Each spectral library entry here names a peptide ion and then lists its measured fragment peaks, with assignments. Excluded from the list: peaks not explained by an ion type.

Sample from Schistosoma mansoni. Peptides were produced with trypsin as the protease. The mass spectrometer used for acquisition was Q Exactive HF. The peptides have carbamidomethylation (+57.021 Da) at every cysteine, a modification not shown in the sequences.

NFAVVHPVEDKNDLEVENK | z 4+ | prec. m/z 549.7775
234.1232 100 a2
244.1281 25 y2-NH3
245.0916 15 b2-NH3
261.1548 67 y2
262.1178 13 b2
326.1703 17 internal PVE
333.1549 14 b3
336.2018 32 internal VVH
343.1606 13 internal NDL
372.1865 27 y3-H2O
390.1973 23 y3
407.2384 25 internal AVVH
441.1953 25 internal PVED
489.2654 34 y4
600.2990 11 y5-H2O
618.3121 48 y5
731.3905 49 y6
846.4176 40 y7
943.4371 11 y8-NH3
960.4583 32 y8
1203.5833 8 y10
1528.7499 26 y13
Estimated probability: 99%

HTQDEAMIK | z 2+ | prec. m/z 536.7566
84.0811 40 immonium K-NH3
86.0968 48 immonium L/I
104.0531 12 immonium M
110.0713 100 immonium H
129.1022 44 y1-H2O
130.0861 42 y1-NH3
147.1124 54 y1
239.1139 8 b2
482.1984 11 b4
611.2412 10 b5
664.2668 15 b6-H2O
682.2764 44 b6
795.3041 39 b7-H2O
813.3185 25 b7
Estimated probability: 99%

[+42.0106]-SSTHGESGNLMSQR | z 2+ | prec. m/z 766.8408
110.0700 37 immonium H
158.0921 2 y1-NH3
175.1186 18 y1
195.0868 3 internal HG
199.0707 2 b2-H2O
437.1766 5 b4-H2O
455.1885 5 b4
512.2109 8 b5
521.2475 3 y4
608.2803 3 y11++
634.3309 3 y5
641.2521 7 b6
731.3489 3 y6-NH3
748.3816 39 y6
805.3970 7 y7
892.4243 32 y8
899.3530 6 b9
1021.4718 17 y9
1078.4924 100 y10
1215.5457 24 y11
Estimated probability: 98%

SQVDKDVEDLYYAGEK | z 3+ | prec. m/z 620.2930
129.1020 50 y1-H2O
130.0860 14 y1-NH3
136.0753 74 immonium Y
147.1125 22 y1
198.0870 5 b2-H2O
199.0713 13 b2-NH3
207.1128 7 internal YA-CO
216.0975 72 b2
235.1075 12 internal YA
244.1287 18 internal DK
258.1084 6 internal AGE
258.1445 11 y2-H2O
276.1552 12 y2
292.1292 6 internal YAG
299.1383 11 internal YY-CO
315.1667 8 b3
327.1343 8 internal YY
333.1765 38 y3
359.1566 8 internal DKD
392.1813 9 internal DLY
404.2132 70 y4
440.2142 6 internal LYY
458.2239 26 internal VDKD
567.2765 95 y5
673.3136 26 b6
730.3394 100 y6
772.3829 12 b7
843.4232 35 y7
901.4279 7 b8
958.4504 49 y8
1016.4526 35 b9
1087.4951 36 y9
1129.5398 4 b10
1186.5685 23 y10
1301.5898 23 y11
Estimated probability: 99%